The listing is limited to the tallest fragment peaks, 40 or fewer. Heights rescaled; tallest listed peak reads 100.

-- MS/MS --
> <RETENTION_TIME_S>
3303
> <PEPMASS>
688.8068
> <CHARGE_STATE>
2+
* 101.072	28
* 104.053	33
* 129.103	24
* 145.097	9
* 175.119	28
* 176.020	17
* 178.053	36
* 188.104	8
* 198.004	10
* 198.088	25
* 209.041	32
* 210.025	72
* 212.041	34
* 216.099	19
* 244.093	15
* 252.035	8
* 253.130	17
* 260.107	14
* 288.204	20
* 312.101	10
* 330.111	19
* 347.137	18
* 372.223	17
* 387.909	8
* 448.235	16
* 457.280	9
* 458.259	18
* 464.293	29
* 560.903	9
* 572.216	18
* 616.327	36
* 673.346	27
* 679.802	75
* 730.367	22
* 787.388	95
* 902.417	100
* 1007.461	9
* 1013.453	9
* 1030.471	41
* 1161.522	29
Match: QSMQN(+0.98)GGGPAC(+57.02)LR (high, 99%)
PTMs: deamidation on N5 and carbamidomethylation on C11
Theoretical neutral mass: 1375.5973 Da
Error: +1.3 ppm
Share of listed intensity explained: 65%
Bonds covered: 10 of 12
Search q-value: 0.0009
Residues the ladder does not order: Q1-S2, P9-A10
Assignments: 101.072 a1 | 104.053 imm M | 175.119 y1 | 188.104 a2 | 198.088 b2-H2O | 216.099 b2 | 244.093 int(QN(+0.98)) | 260.107 int(MQ) | 288.204 y2 | 330.111 b3-NH3 | 347.137 b3 | 448.235 y3 | 572.216 b5-H2O | 616.327 y5 | 673.346 y6 | 679.802 precursor-H2O++ | 730.367 y7 | 787.388 y8 | 902.417 y9 | 1013.453 y10-NH3 | 1030.471 y10 | 1161.522 y11

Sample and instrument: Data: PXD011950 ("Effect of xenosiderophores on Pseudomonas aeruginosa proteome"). The specimen is from Pseudomonas aeruginosa PAO1. Recorded for this sample: strain: PAO1; material: cell lysate; medium: iron-starvation medium. The enzyme used for digestion was trypsin. Mass spectrometer used: Q Exactive.